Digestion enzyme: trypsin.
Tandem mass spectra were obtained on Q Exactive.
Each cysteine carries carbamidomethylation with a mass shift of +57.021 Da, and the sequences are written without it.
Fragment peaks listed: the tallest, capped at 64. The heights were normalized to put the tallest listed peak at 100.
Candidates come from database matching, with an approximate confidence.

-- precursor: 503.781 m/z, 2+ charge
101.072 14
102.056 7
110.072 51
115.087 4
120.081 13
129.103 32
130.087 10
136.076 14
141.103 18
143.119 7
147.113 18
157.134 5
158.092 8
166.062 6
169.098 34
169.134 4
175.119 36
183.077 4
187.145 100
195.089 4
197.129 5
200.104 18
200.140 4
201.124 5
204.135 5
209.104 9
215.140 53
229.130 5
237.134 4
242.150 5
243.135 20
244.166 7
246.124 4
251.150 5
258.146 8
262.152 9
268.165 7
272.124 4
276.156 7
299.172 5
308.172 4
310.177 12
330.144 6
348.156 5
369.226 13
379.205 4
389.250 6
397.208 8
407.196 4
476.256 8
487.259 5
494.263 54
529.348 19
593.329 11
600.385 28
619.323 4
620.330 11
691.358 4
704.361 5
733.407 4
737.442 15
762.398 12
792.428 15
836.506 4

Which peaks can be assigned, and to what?
- y1 +K, 147.113
- y2 +Y, 310.177
- y3 +S, 397.208
- y4 +P, 494.263
- y5 +V, 593.329
- y7 +AQ, 792.428
- b2 +TL, 215.140
- y1-H2O, 129.103
- y1-NH3, 130.087
- y4-H2O, 476.256
- y6-NH3, 704.361
- b2-H2O, 197.129
- b3-H2O, 268.165
- a2, 187.145
- internal AQV, 299.172
- internal PSY-H2O, 330.144
- internal PSY, 348.156
- immonium Q, 101.072
- immonium Y, 136.076

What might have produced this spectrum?
TLAQVPSYK
Confidence in the match: 99%

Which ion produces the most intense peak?
For m/z 187.145, the assignment is a2: the first 2 residues (TL), charge 1+, minus CO.

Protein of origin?
Ergothioneine biosynthesis protein 1 (egt-1, Q7RX33), residues 155 to 163.

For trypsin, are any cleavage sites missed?
None.

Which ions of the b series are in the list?
b2.